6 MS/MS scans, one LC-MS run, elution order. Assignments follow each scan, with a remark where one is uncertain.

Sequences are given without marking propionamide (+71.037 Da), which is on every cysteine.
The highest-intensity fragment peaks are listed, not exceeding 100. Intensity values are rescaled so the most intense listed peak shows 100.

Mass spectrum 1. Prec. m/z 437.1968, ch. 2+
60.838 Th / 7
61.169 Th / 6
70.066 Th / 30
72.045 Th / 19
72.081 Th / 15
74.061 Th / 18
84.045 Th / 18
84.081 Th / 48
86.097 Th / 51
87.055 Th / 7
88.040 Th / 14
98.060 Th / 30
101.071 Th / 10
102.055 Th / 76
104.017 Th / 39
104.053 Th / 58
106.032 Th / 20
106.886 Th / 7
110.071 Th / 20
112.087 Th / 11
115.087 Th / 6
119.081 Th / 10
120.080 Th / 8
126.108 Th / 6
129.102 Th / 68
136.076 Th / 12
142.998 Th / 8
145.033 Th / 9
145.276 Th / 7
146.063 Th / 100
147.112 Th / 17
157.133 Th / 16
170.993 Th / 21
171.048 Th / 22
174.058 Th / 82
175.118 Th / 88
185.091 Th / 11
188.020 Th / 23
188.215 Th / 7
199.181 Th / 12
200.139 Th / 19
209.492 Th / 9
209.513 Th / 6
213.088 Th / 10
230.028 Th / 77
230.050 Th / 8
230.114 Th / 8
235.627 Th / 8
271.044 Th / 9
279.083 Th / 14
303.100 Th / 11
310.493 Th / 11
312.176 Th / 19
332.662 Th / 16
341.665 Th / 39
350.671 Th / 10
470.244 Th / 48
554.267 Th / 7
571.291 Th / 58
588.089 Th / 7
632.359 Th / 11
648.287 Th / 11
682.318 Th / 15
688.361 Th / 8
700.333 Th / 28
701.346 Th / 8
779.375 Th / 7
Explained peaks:
74.061  immonium T
84.045  immonium E-H2O
102.055  immonium E
104.053  immonium M
110.071  immonium H
112.087  immonium R-NH3
146.063  a1
174.058  b1
175.118  y1
235.627  y4 2+
303.100  b2
312.176  y2
341.665  y6-H2O 2+
350.671  y6 2+
470.244  y4
554.267  y5-NH3
571.291  y5
682.318  y6-H2O
700.333  y6
Leading candidate: (+42.01)-METGTHR (prob. 99%)
Elemental formula: C34H56N12O13S; Explained intensity: 47%; Measured neutral mass: 872.379 Da

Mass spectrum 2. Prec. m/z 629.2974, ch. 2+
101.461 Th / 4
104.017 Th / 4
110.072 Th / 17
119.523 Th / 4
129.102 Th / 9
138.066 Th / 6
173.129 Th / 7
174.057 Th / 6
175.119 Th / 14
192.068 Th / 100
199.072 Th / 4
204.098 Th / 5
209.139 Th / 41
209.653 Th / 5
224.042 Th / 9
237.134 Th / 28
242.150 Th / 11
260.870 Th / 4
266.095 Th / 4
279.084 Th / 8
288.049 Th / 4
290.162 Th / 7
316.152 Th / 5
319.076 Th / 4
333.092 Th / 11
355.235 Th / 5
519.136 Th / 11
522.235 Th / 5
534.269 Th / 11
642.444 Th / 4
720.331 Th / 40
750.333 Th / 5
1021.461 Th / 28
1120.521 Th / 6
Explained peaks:
110.072  immonium H
175.119  y1
209.139  a2
237.134  b2
242.150  int VAA
290.162  b3-H2O
316.152  int EVS
522.235  y4
750.333  y6
1021.461  y9
1120.521  y10
Leading candidate: HVAAEEVSMER (prob. 99%)
Elemental formula: C51H84N16O19S; Explained intensity: 38%; Measured neutral mass: 1256.580 Da

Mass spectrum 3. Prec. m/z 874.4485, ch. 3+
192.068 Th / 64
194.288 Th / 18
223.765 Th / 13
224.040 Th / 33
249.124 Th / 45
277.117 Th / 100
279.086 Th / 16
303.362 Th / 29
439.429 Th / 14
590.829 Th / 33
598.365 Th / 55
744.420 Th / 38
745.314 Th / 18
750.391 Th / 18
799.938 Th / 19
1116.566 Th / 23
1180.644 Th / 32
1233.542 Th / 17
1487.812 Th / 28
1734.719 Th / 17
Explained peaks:
249.124  a2
277.117  b2
590.829  y10 2+
598.365  y5
744.420  y13 2+
799.938  y14-NH3 2+
1116.566  y20 2+
1180.644  y10
1487.812  y13
Leading candidate: FELPMGTTEQPPLPQQTQPPTKR (prob. 60%) / another sequence or form (prob. 40%)
Measured neutral mass: 2620.324 Da

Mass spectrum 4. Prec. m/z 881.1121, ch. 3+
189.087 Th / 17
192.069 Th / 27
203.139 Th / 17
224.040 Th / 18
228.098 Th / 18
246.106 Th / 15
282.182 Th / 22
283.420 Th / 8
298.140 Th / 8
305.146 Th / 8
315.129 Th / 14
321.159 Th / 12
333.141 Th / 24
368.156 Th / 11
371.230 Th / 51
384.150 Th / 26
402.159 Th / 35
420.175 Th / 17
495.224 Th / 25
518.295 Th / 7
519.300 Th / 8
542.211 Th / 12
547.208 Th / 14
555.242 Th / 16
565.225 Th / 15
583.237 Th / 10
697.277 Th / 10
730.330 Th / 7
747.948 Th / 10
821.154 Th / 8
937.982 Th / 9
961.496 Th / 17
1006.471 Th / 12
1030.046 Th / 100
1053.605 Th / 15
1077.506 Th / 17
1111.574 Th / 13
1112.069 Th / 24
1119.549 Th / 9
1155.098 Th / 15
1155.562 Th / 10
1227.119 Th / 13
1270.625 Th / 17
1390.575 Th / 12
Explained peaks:
228.098  int SGT-H2O
246.106  int SGT
282.182  int API
305.146  a4
315.129  b4-H2O
321.159  y2
333.141  b4
402.159  b5-H2O
420.175  b5
495.224  y4
555.242  a6
565.225  b6-H2O
583.237  b6
697.277  y6
1030.046  y18 2+
1111.574  y19 2+
1112.069  y19 2+ 13C
1155.098  y20 2+
Leading candidate: SSGTSYPDVLKCLKAPILSDSSCK (prob. 90%)
Elemental formula: C113H189N29O39S2; Explained intensity: 51%; Measured neutral mass: 2640.314 Da

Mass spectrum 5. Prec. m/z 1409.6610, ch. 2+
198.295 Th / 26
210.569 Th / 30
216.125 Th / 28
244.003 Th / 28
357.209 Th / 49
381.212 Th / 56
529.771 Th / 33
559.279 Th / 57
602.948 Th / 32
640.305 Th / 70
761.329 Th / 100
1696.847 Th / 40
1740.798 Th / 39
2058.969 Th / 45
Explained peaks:
357.209  b3
381.212  y3
559.279  b5
640.305  y5
761.329  b7
1740.798  y14
Leading candidate: KIDSDSDGFLTENELSQWIQMSFK (prob. 90%)
Elemental formula: C124H188N30O43S; Explained intensity: 59%; Measured neutral mass: 2817.307 Da

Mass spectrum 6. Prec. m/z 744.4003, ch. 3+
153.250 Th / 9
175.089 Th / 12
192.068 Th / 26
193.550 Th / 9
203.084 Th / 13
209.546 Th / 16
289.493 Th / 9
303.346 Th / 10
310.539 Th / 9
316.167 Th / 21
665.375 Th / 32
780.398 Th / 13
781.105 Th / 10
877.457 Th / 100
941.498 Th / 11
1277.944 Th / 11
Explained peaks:
175.089  a2
203.084  b2
316.167  b3
665.375  y5
780.398  y6
877.457  y7
941.498  b9
Leading candidate: AMLAQLLAELNSVPDFFPVR (prob. 90%)
Elemental formula: C103H163N25O28S; Explained intensity: 65%; Measured neutral mass: 2230.179 Da

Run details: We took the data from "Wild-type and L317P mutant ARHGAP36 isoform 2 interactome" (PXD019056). Sample organism: Mus musculus. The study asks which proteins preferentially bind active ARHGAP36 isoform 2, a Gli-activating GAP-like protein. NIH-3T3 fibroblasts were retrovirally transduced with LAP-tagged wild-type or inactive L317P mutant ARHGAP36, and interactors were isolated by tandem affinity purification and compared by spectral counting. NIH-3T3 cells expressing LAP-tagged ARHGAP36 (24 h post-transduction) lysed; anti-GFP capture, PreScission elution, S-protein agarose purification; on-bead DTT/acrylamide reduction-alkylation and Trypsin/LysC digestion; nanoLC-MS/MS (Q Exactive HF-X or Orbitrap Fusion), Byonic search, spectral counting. Sample conditions: strain: NIH-3T3; material: fibroblast cells; treatment: retroviral transduction of ARHGAP36-LAP; time: 24 hours after transduction; medium: DMEM with 10% calf serum; extract: LAP tandem affinity purification (anti-GFP and S-protein beads), on-bead digest. The proteins had been digested by trypsin.